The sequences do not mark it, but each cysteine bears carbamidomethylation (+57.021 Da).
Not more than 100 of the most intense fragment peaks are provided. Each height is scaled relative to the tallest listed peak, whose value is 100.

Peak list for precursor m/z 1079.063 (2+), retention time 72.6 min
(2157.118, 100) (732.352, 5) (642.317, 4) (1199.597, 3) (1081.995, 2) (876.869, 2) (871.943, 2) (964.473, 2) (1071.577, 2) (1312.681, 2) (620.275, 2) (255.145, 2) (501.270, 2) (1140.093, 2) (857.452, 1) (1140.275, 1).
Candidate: IVGFEGEILNDISKPDGTPR
Confidence: 0.90
Mods: none
Intensity explained: 89%
Backbone bonds with an ion: 5 of 19
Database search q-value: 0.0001
Protein: GDP-L-fucose synthase (fcl, A5FN44)
Residues: 255-274
Species: Flavobacterium johnsoniae
Measured neutral mass: 2156.111 Da
Residues whose order the peaks leave open: I1-E7, N10-I12, S13-K14, P15-R20
Peak labels: [(255.145, "y2-NH3"), (642.317, "y6"), (732.352, "b7"), (857.452, "y8"), (964.473, "y18-NH3^2+"), (1199.597, "y11"), (1312.681, "y12"), (2157.118, "prec")]

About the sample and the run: Source species: Flavobacterium johnsoniae. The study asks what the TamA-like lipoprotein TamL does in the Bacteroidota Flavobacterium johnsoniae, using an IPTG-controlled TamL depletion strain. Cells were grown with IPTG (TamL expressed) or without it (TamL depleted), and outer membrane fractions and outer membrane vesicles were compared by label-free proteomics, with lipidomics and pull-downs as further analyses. Sample conditions: medium: CYE medium. Digest: trypsin. Measured on timsTOF Pro.